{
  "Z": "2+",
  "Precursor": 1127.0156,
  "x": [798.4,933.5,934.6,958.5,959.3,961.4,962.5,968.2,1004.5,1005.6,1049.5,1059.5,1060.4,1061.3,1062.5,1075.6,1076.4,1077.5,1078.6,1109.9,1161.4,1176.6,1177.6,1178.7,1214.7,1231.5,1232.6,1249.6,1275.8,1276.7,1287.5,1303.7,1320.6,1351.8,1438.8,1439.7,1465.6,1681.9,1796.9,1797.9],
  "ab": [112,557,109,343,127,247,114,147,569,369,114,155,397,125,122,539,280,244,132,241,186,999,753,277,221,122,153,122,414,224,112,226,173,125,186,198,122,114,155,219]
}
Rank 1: NNDLDDQYVTAANQAATEATK, probability 90%
Formula: C92H145N27O39
Calculated monoisotopic mass: 2252.0193 Da
Neutral mass: 2252.017 Da
Fragment annotation:
933.5,y9
1004.5,y10 +A
1075.6,y11 +A
1176.6,y12 +T
1275.8,y13 +V
1438.8,y14 +Y
1681.9,y16 +DQ
1796.9,y17 +D
1077.5,b9
1249.6,b11 +TA
1320.6,b12 +A
798.4,b7-17
961.4,b8-17
1059.5,b9-18
1060.4,b9-17
1231.5,b11-18
1232.6,b11-17
1049.5,a9
934.6,y9+i
962.5,b8-17+i
1005.6,y10+i
1061.3,b9-17+i
1076.4,y11+i
1078.6,b9+i
1177.6,y12+i
1276.7,y13+i
1439.7,y14+i

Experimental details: The study's record names Bathymodiolus thermophilus and Bathymodiolus azoricus. The proteins underwent trypsin digestion. Fragments were measured at unit resolution, so match them within 0.5 m/z.